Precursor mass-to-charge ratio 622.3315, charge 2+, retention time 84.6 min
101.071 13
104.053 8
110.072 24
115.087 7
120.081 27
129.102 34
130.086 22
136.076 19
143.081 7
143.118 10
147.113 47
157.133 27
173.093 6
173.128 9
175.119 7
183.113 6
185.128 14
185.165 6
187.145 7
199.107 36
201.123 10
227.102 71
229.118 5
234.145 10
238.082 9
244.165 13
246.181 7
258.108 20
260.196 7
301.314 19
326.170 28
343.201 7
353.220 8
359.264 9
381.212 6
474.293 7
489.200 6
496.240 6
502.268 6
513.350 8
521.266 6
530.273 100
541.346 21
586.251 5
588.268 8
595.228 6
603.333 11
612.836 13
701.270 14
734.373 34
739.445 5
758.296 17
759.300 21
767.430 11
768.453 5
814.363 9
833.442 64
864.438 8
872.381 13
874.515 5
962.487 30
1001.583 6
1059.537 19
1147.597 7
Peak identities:
y1 147.11
y2 246.18
y3 359.26
y4 474.29
y5 603.33
y6 734.37
y7 833.44
y8 962.49
y9 1059.54
y9(2+) 530.27
b2 185.13
y1-18 129.10
y1-17 130.09
y9-18(2+) 521.27
a2 157.13
internal PEV 326.17
internal EVME 489.20
internal PEVME 586.25
immonium M 104.05
Suggested sequence: LAPEVMEDLVK [99%]
Elemental formula: C55H94N12O18S; Mass error: -3.6 ppm; Explained intensity: 46%; Bonds covered: 9 of 10; Residues the ladder does not order: L1-A2

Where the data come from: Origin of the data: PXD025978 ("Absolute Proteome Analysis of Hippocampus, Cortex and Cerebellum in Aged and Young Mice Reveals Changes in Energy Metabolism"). In terms of species, the sample is from Mus musculus. Conditions of this sample: strain: C57BL/10J; extract: SDS lysate, MED FASP LysC and trypsin digest. Proteins were proteolysed with trypsin. Measured on Q Exactive HF (HCD).